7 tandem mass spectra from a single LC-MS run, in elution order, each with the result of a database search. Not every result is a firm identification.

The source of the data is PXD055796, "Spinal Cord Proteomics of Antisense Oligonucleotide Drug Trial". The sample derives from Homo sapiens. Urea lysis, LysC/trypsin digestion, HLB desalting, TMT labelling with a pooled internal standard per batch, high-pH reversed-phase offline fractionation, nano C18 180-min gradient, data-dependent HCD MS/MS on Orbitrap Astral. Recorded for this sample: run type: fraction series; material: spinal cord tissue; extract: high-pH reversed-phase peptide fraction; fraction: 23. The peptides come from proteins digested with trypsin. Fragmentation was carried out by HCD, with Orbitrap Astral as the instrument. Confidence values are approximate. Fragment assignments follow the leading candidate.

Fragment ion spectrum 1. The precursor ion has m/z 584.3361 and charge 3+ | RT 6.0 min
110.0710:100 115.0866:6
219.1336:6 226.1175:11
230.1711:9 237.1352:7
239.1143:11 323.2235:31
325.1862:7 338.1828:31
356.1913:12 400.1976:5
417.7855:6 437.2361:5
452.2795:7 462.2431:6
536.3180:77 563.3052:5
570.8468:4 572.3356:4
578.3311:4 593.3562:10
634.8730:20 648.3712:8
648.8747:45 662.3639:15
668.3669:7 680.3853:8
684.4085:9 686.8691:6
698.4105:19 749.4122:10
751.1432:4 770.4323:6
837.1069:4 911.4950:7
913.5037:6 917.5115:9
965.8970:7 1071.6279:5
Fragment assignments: nothing assigned
Candidate: unknown

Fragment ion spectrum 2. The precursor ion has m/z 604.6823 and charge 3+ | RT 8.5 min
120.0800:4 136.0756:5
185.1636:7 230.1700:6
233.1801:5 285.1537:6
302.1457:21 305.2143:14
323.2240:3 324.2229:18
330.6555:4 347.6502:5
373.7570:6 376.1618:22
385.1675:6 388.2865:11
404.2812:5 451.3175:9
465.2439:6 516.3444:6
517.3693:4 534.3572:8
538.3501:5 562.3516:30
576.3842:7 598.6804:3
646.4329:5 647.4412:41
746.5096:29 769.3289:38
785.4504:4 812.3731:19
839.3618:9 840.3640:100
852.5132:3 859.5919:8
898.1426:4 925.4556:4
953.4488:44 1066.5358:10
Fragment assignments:
451.3175,y1+
534.3572,y2+
647.4412,y3+
324.2229,y3++
746.5096,y4+
373.7570,y4++
859.5919,y5+
465.2439,b1+
769.3289,b4+
840.3640,b5+
953.4488,b6+
1066.5358,b7+
516.3444,y2-H2O+
812.3731,a5+
925.4556,a6+
598.6804,p-H2O+++
305.2143,whole tag
Candidate: [TMTpro]-C[Carbamidomethyl]C[Carbamidomethyl]SGAIIVLT[Dehydrated]K[TMTpro] (90%)
Protein's organism: Homo sapiens

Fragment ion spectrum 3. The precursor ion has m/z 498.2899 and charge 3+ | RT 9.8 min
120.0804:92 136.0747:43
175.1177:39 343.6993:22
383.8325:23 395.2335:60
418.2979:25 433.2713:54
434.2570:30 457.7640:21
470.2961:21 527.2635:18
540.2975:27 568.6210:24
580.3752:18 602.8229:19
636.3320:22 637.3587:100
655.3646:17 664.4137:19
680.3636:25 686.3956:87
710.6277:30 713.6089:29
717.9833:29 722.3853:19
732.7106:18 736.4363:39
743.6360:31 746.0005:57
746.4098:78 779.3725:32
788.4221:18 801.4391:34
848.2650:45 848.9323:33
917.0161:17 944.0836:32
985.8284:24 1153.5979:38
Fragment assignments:
175.1177,y1+
686.3956,y6+
343.6993,y6++
433.2713,b1+
637.3587,b3+
120.0804,F immonium
Candidate: [TMTpro]-QFGVAPFT[Dehydrated]IAR (85%) / something else (15%)
Protein's organism: Homo sapiens

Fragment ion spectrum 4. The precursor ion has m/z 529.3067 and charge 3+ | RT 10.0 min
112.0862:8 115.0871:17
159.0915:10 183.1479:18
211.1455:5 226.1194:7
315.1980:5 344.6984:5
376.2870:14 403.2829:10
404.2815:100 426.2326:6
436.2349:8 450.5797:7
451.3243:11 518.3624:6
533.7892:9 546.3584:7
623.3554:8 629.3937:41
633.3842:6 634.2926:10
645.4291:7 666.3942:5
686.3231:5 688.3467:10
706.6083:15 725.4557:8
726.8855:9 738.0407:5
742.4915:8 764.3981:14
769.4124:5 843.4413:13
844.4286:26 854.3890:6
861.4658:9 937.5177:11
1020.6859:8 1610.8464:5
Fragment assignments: nothing assigned
Candidate: no peptide assigned

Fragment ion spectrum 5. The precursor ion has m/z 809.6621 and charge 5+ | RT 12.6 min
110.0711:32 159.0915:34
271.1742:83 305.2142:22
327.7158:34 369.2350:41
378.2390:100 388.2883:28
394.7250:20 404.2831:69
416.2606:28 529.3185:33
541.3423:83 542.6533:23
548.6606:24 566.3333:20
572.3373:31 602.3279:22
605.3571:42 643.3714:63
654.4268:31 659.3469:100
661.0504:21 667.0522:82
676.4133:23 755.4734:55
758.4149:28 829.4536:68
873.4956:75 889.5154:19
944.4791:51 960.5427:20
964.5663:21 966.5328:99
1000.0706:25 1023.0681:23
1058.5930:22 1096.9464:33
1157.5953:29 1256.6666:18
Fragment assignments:
416.2606,y4+
602.3279,y6+
659.3469,y7+
758.4149,y8+
829.4536,y9+
944.4791,y10+
1157.5953,y12+
1256.6666,y13+
873.4956,y15++
966.5328,y16++
1023.0681,y17++
1058.5930,y18++
1096.9464,y26+++
404.2831,b1+
541.3423,b2+
271.1742,b2++
654.4268,b3+
327.7158,b3++
755.4734,b4+
378.2390,b4++
548.6606,b9+++
572.3373,b10+++
605.3571,b11+++
964.5663,b12++
643.3714,b12+++
1000.0706,b13++
667.0522,b13+++
369.2350,b4-H2O++
676.4133,int WGK[TMTpro]
110.0711,H immonium
159.0915,W immonium
305.2142,whole tag
Candidate: [TMTpro]-VHLTPEEK[TMTpro]TAVNALWGK[TMTpro]VNVDAVGGEALGR selected as M+1 (99%)
Protein's organism: Homo sapiens

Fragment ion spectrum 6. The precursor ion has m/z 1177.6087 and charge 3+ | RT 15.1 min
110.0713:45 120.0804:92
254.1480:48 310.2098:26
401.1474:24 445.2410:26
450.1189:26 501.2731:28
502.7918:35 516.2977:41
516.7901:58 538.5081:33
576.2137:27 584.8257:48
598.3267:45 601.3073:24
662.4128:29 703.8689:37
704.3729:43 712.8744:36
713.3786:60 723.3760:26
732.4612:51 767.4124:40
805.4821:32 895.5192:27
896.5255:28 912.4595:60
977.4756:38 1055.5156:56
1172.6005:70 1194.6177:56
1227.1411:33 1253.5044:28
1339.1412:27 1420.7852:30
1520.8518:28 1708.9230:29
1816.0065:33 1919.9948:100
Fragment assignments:
1420.7852,y12+
1919.9948,y17+
732.4612,b4+
895.5192,b5+
516.7901,b6++
598.3267,b7++
712.8744,b9++
977.4756,b13++
1055.5156,b15++
703.8689,b9-H2O++
704.3729,b9-NH3++
254.1480,int GVP
310.2098,int LPV
401.1474,int PDMG
110.0713,H immonium
120.0804,F immonium
713.3786,b9++ M+1
896.5255,b5+ M+1
Candidate: [TMTpro]-VVTQYHYTQWPDMGVPEYSLPVLTFVR selected as M+1 (90%)
Protein's organism: Homo sapiens

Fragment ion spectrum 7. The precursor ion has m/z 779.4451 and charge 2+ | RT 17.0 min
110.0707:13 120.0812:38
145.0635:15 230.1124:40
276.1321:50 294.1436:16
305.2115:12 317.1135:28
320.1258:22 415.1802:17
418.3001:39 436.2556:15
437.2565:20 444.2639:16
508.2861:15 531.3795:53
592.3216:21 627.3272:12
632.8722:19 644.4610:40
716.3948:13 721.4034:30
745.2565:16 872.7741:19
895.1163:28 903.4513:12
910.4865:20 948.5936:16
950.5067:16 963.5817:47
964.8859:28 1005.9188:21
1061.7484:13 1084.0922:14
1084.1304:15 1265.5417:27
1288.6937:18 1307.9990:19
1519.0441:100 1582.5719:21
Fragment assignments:
294.1436,y2+
508.2861,y4+
418.3001,b1+
531.3795,b2+
644.4610,b3+
963.5817,b6+
276.1321,y2-H2O+
320.1258,int FGD
120.0812,F immonium
305.2115,whole tag
Candidate: [TMTpro]-LLLFGDSITQF (99%)
Protein's organism: Homo sapiens